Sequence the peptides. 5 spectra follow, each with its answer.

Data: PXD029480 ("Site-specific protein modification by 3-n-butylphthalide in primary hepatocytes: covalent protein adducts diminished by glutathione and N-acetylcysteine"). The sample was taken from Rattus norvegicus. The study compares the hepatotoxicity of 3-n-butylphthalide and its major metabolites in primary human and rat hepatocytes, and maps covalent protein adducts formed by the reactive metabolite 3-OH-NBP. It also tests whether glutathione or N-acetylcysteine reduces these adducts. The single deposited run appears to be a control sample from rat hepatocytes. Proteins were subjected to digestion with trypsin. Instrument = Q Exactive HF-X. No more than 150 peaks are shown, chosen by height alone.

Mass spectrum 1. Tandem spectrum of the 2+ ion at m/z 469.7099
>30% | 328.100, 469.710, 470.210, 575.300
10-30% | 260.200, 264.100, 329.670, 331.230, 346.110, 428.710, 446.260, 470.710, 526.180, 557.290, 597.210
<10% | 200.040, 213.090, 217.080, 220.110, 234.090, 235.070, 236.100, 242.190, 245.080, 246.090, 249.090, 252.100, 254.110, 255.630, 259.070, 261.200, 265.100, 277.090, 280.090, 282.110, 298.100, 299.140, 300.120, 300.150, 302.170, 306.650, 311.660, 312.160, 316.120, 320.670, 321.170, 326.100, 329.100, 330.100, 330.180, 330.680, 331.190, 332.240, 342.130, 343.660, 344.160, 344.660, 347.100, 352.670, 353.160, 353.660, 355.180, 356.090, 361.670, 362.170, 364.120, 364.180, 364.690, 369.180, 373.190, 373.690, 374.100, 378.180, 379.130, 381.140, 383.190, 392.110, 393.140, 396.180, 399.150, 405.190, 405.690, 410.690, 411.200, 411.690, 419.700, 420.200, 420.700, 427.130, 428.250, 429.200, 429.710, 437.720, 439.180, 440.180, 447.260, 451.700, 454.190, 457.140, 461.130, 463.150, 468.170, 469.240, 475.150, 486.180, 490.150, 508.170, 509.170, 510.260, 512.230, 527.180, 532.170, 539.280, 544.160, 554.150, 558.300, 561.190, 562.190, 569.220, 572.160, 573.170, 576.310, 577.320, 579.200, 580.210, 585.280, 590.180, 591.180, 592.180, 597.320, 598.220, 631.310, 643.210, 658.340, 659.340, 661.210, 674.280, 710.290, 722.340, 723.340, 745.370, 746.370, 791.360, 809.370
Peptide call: ESM(ox)EDALK
Match confidence: 99%
Chemical formula: C37H63N9O17S | Share of listed intensity explained: 52% | From protein: Carbamoyl-phosphate synthase [ammonia], mitochondrial (Cps1, P07756) | Protein's organism: Rattus norvegicus | Specificity: one end was not made by the enzyme
Explained peaks: 217.080 b2, 260.200 y2, 300.120 b3-CH4SO, 331.230 y3, 346.110 b3-H2O, 352.670 y6-H2O^2+, 353.160 y6-NH3^2+, 353.660 y6-NH3^2+ iso1, 361.670 y6^2+, 362.170 y6^2+ iso1, 364.120 b3, 373.190 y7-CH4SO^2+, 373.690 y7-CH4SO^2+ iso1, 374.100 internal M(ox)ED-H2O, 392.110 internal M(ox)ED, 396.180 y7-H2O^2+, 405.190 y7^2+, 405.690 y7^2+ iso1, 428.250 y4-H2O, 429.200 internal EDAL, 446.260 y4, 447.260 y4 iso1, 463.150 internal M(ox)EDA, 469.710 prec^2+, 470.210 prec^2+ iso1, 470.710 prec^2+ iso2, 475.150 b4-H2O, 557.290 y5-H2O, 575.300 y5, 590.180 b5-H2O, 591.180 b5-H2O iso1, 592.180 b5-H2O iso2, 658.340 y6-CH4SO, 659.340 y6-CH4SO iso1, 661.210 b6-H2O, 722.340 y6, 723.340 y6 iso1, 745.370 y7-CH4SO, 746.370 y7-CH4SO iso1, 791.360 y7-H2O, 809.370 y7

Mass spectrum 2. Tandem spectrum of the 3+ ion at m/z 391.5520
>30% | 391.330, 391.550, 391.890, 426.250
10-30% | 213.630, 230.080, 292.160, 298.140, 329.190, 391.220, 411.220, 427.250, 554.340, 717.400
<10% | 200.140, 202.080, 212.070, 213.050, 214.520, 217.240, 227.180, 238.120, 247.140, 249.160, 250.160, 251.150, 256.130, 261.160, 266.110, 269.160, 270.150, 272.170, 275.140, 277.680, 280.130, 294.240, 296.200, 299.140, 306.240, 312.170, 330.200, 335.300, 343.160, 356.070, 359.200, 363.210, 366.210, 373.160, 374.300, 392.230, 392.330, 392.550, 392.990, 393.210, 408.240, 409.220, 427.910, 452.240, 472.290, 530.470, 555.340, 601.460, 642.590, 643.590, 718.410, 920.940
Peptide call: DNLIYKPPGR
Match confidence: 99%
Chemical formula: C53H85N15O15 | Share of listed intensity explained: 53% | From protein: Endoplasmic reticulum resident protein 44 (Erp44, A6KJF6) | Protein's organism: Rattus norvegicus | Specificity: one end was not made by the enzyme
Explained peaks: 202.080 a2, 212.070 b2-H2O, 213.050 b2-NH3, 213.630 y4^2+, 230.080 b2, 269.160 y5-NH3^2+, 312.170 y3-NH3, 329.190 y3, 343.160 b3, 359.200 y6^2+, 391.550 prec^3+, 409.220 y4-NH3, 426.250 y4, 427.250 y4 iso1, 472.290 y8^2+, 554.340 y5, 555.340 y5 iso1, 717.400 y6, 718.410 y6 iso1

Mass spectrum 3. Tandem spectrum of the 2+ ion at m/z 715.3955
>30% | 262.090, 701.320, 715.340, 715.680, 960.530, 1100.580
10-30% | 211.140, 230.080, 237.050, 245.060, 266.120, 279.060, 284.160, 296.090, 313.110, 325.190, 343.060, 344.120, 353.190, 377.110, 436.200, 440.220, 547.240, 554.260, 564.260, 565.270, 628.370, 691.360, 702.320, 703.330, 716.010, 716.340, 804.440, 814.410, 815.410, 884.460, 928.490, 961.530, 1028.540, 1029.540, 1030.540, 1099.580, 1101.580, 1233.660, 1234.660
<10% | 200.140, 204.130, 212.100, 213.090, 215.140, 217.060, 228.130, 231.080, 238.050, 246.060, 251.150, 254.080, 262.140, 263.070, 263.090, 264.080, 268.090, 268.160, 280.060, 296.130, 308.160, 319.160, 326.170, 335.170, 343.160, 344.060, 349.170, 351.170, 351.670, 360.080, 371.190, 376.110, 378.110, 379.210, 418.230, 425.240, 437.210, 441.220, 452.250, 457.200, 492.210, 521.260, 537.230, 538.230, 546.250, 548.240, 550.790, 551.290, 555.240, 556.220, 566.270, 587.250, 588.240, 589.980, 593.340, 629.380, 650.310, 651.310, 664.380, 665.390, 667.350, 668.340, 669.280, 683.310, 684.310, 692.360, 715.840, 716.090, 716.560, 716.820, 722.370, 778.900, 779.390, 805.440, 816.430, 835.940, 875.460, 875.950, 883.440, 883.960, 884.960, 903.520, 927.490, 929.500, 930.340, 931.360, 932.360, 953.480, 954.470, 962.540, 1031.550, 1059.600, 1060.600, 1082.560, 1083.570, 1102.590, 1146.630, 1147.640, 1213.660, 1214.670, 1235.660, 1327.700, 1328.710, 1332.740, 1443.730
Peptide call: PVSSVGVLGLGTMGR
Match confidence: 99%
Chemical formula: C61H108N18O19S | Share of listed intensity explained: 15% | From protein: Peroxisomal bifunctional enzyme (Ehhadh, P07896) | Protein's organism: Rattus norvegicus | Specificity: one end was not made by the enzyme
Explained peaks: 284.160 b3, 371.190 b4, 452.250 y9^2+, 521.260 y5, 691.360 y7, 692.360 y7 iso1, 804.440 y8, 805.440 y8 iso1, 903.520 y9, 960.530 y10, 961.530 y10 iso1, 962.540 y10 iso2, 1059.600 y11, 1060.600 y11 iso1, 1146.630 y12, 1147.640 y12 iso1, 1233.660 y13, 1234.660 y13 iso1, 1235.660 y13 iso2, 1332.740 y14

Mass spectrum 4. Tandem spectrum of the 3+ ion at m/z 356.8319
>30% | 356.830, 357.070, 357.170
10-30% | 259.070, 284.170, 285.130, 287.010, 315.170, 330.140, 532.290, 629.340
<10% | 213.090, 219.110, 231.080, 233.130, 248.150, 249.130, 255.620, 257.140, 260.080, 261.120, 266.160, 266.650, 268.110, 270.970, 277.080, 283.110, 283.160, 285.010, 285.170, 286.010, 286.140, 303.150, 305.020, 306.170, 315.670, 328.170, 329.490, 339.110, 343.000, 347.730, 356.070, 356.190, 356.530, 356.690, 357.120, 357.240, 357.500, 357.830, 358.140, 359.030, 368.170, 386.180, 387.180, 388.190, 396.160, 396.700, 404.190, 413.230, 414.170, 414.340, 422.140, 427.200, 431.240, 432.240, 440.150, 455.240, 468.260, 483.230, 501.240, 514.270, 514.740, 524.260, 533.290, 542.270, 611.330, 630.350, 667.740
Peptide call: EM(ox)YPTFHK
Match confidence: 99%
Chemical formula: C49H69N11O14S | Share of listed intensity explained: 49% | From protein: L-gulonolactone oxidase (Gulo, P10867) | Protein's organism: Rattus norvegicus | Specificity: one end was not made by the enzyme
Explained peaks: 259.070 b2-H2O, 266.160 y2-H2O, 266.650 y4^2+, 277.080 b2, 284.170 y2, 306.170 y5-H2O^2+, 315.170 y5^2+, 315.670 y5^2+ iso1, 356.830 prec^3+, 368.170 internal TFH-H2O, 386.180 internal TFH, 387.180 internal TFH iso1, 388.190 y6-NH3^2+, 396.700 y6^2+, 413.230 y3-H2O, 422.140 b3-H2O, 431.240 y3, 432.240 y3 iso1, 440.150 b3, 514.270 y4-H2O, 532.290 y4, 533.290 y4 iso1, 611.330 y5-H2O, 629.340 y5

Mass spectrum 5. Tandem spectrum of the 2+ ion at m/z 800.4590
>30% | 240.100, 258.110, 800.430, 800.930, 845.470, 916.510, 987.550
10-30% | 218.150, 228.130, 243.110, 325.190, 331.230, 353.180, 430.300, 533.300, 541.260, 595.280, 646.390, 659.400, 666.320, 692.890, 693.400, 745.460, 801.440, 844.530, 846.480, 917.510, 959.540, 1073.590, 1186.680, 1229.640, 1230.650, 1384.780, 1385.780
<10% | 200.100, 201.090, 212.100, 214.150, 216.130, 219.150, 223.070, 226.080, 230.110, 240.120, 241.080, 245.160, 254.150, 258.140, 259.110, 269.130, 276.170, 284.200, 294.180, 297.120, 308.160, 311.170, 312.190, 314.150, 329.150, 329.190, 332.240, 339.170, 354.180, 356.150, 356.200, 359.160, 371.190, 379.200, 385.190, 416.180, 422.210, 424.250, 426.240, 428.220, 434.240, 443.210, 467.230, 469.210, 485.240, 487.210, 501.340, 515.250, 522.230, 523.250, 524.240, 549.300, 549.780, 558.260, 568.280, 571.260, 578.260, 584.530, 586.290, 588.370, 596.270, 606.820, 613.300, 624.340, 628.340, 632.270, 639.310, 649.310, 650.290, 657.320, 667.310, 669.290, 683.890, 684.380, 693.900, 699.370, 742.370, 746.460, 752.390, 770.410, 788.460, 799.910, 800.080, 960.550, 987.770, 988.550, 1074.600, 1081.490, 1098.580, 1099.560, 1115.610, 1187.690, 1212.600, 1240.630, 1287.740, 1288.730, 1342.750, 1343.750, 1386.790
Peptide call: SKPTLNDVVIVSATR
Match confidence: 99%
Chemical formula: C69H122N20O23 | Share of listed intensity explained: 21% | From protein: Acetyl-CoA acetyltransferase, mitochondrial (Acat1, P17764) | Protein's organism: Rattus norvegicus | Specificity: one end was not made by the enzyme
Explained peaks: 216.130 b2, 276.170 y2, 294.180 internal PTL-H2O, 312.190 internal PTL, 329.190 y3-H2O, 434.240 y4, 533.300 y5, 541.260 internal PTLND, 624.340 b6-NH3, 646.390 y6, 683.890 y13-H2O^2+, 684.380 y13-NH3^2+, 692.890 y13^2+, 745.460 y7, 746.460 y7 iso1, 844.530 y8, 959.540 y9, 960.550 y9 iso1, 1073.590 y10, 1074.600 y10 iso1, 1186.680 y11, 1187.690 y11 iso1, 1287.740 y12, 1384.780 y13, 1385.780 y13 iso1, 1386.790 y13 iso2